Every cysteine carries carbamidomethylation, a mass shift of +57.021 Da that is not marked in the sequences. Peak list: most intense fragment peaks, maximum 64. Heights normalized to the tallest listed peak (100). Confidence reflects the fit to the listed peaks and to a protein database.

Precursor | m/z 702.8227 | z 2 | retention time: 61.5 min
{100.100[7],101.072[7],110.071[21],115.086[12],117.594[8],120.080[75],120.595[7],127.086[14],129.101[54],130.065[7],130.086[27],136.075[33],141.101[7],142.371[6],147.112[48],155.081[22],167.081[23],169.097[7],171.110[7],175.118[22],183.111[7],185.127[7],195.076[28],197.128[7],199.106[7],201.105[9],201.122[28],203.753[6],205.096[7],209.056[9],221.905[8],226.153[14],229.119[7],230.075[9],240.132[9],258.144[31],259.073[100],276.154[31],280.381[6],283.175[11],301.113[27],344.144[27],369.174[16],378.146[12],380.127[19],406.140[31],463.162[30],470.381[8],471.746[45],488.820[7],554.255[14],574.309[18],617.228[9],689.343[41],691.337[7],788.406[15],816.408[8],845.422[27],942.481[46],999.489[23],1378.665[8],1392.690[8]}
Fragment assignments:
y1 +K: 147.112
y2 +E: 276.154
y5 +NAI: 574.309
y6 +D: 689.343
y7 +V: 788.406
y8 +G: 845.422
y9 +P: 942.481
y9++: 471.746
b2 +[Gln->pyro-Glu]-QM[Oxidation]: 259.073
b3 +F: 406.140
b4 +G: 463.162
b6 +PG: 617.228
y1-H2O: 129.101
y1-NH3: 130.086
y2-H2O: 258.144
b2-CH4SO: 195.076
a3: 378.146
internal GP-CO: 127.086
internal GP: 155.081
internal AI: 185.127
internal FG: 205.096
internal DN: 230.075
internal DNA: 301.113
internal PGVD: 369.174
internal PGVDNA: 554.255
immonium Q: 101.072
immonium F: 120.080
Possible peptides:
1. [Gln->pyro-Glu]-QM[Oxidation]FGPGVDNAIEK	firm
Molecular formula: C61H93N15O21S
Calculated monoisotopic mass: 1403.6391 Da
Matched intensity: 66%
Neutral mass: 1403.631 Da
Residues the ladder does not order: Q1-M2, N9-I11

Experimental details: The sample originates from Nitrospira moscoviensis. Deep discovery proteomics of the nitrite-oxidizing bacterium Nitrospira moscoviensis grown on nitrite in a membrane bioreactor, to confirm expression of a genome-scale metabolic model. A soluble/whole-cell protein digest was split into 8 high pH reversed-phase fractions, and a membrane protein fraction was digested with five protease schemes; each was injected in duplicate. Conditions of this sample: run type: fraction series; strain: M-1; genome: NZ_CP011801.1; material: cells; medium: NOB mineral salts medium with nitrite; setting: membrane bioreactor, steady state; extract: soluble protein fraction, high pH reversed-phase fractionated; fraction: high pH fraction 4. Proteins were cut into peptides with trypsin. Acquisition instrument: Q Exactive.